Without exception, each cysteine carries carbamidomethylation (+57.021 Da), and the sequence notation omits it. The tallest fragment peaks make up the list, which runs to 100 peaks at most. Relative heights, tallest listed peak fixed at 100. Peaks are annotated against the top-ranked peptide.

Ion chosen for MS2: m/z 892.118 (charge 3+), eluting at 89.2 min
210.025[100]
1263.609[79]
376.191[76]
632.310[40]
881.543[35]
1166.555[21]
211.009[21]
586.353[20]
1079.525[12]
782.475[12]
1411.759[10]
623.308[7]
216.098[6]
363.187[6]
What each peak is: 1263.609: y12 | 632.310: y12++ | 881.543: b9 | 1166.555: y11 | 586.353: b6 | 1079.525: y10 | 782.475: b8 | 1411.759: b14 | 623.308: y12-H2O++ | 216.098: internal SQ | 363.187: y3
Call: ASSVKIPVVSQEDAPSGETTSQLSEK (0.90)
Modified residues: none | Chemical formula: C112H188N30O45 | Monoisotopic mass: 2673.3345 Da | Intensity explained: 56% | Bonds covered: 7 of 25 | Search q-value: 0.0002 | Observed mass: 2673.332 Da | Residues whose order the peaks leave open: A1-I6, P7-V8, S10-A14, G17-L23, S24-K26

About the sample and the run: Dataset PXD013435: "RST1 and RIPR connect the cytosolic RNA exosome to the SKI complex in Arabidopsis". Material from Arabidopsis thaliana was analysed. The sample: strain: Col-0; material: flower buds. Proteins were proteolysed with trypsin. The peptides were measured on Q Exactive.